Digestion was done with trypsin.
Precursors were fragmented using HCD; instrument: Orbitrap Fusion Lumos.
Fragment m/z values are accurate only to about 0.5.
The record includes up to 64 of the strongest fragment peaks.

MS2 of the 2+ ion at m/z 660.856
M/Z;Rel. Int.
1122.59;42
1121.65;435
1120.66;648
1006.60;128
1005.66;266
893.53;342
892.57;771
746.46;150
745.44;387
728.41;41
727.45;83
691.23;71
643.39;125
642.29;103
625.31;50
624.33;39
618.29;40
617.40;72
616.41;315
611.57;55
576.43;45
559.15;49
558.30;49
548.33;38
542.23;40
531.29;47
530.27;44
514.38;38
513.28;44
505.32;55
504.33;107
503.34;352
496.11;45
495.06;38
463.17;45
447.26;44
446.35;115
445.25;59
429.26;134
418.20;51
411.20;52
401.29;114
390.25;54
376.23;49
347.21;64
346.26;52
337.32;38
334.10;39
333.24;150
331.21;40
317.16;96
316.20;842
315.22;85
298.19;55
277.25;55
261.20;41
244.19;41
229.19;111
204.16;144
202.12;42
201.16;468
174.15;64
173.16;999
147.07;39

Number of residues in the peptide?
Its length is 12 residues.

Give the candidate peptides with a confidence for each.
SLDLFEIGLEGK, 99%

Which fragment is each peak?
y1 (147.07), a2 (173.16), b2 (201.16), y2 (204.16), b3-H2O (298.19), y3-H2O (315.22), b3 (316.20), y3 (333.24), a4 (401.29), b4-H2O (411.20), b4 (429.26), y4 (446.35), y4 isotope (447.26), y5 (503.34), y5 isotope (504.33), a5 (548.33), b5-H2O (558.30), b5 (576.43), y6 (616.41), y7-H2O (727.45), y7 (745.44), y7 isotope (746.46), y8 (892.57), y8 isotope (893.53), y9 (1005.66), y9 isotope (1006.60), y10 (1120.66), y10 isotope (1121.65)

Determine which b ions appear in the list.
b2, b3, b4 and b5.

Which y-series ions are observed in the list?
y1, y2, y3, y4, y5, y6, y7, y8, y9 and y10.